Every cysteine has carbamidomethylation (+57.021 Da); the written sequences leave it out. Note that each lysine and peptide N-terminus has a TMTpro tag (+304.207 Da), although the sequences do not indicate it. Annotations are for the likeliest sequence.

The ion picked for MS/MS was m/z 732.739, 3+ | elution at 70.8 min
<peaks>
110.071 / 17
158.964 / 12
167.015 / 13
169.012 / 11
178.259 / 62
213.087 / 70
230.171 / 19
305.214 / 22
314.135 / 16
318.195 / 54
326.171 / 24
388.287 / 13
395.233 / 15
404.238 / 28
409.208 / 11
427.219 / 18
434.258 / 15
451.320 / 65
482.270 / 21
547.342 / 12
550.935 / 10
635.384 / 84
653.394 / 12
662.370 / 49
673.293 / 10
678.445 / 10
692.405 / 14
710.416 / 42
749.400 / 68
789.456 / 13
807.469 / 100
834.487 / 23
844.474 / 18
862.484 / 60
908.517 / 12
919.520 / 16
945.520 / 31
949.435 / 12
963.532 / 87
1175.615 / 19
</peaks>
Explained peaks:
ion	m/z
y1+ +K	451.320
y2+ +W[Oxidation]	653.394
y3+ +G	710.416
y4+ +P	807.469
y4++	404.238
y5+ +T	908.517
b1+ +E	434.258
b2+ +L	547.342
b3+ +D	662.370
b4+ +S	749.400
b5+ +I	862.484
b6+ +T	963.532
b8+ +PD	1175.615
y2-H2O+	635.384
y3-H2O+	692.405
y4-H2O+	789.456
b5-H2O+	844.474
b6-H2O+	945.520
a5+	834.487
int(PD)	213.087
int(TPD)	314.135
int(PDI)	326.171
int(ITPD)	427.219
whole tag	305.214
Putative IDs: {"ELDSITPDITPGW[Oxidation]K": "90%"}
Chemical formula: C87[13C]14H160N18[15N]4O31
Bonds covered: 12 of 13
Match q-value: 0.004
Source protein: MICOS complex subunit Mic60 (Immt, Q8CAQ8)
Taxon: Mus musculus
Neutral mass: 2195.195 Da

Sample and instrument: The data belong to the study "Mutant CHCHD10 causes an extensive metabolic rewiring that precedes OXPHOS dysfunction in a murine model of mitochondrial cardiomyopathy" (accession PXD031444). Sample species: Mus musculus. Conditions of this sample: material: heart. The proteins had been digested by trypsin. The mass spectrometer used was Orbitrap Fusion Lumos, with HCD as the fragmentation method.